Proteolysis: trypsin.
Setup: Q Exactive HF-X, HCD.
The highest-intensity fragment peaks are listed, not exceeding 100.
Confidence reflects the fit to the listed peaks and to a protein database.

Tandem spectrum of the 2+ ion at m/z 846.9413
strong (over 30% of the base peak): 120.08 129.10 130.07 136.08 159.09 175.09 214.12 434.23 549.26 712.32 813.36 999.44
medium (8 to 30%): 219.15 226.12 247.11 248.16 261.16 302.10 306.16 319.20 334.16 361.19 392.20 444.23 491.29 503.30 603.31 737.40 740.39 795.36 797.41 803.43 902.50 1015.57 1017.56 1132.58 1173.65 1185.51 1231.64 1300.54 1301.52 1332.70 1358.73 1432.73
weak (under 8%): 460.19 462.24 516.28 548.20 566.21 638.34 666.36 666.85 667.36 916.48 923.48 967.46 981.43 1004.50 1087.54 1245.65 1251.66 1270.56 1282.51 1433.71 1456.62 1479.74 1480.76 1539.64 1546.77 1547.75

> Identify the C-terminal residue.
The residue is lysine (K).

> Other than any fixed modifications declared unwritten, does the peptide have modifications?
No, nothing to report.

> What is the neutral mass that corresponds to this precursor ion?
Neutral mass: 1691.868 Da; formula: (m/z − 1.00728) × 2.

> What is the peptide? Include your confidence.
VNFTVDQVREIMNK
Certainty: 0.99

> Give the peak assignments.
129.10 y1-H2O; 120.08 Imm-F; 214.12 b2; 1132.58 y9; 261.16 y2; 1332.70 y11; 1231.64 y10; 1017.56 y8; 740.39 y12²⁺; 392.20 y3; 1432.73 b12; 361.19 b3; 444.23 b4-H2O; 797.41 y13²⁺; 667.36 y11²⁺ M+1; 1479.74 y12; 462.24 b4; 666.85 y11²⁺; 1546.77 b13
Likely co-fragmented peptide: VFKQYANDNGVDGEWTYDDATK/3 at m/z 846.05, with 248.16 y2; 319.20 y3; 434.23 y4; 503.30 b4; 549.26 y5; 666.36 b5; 712.32 y6; 737.40 b6; 813.36 y7; 999.44 y8; 1185.51 y10; 1300.54 y11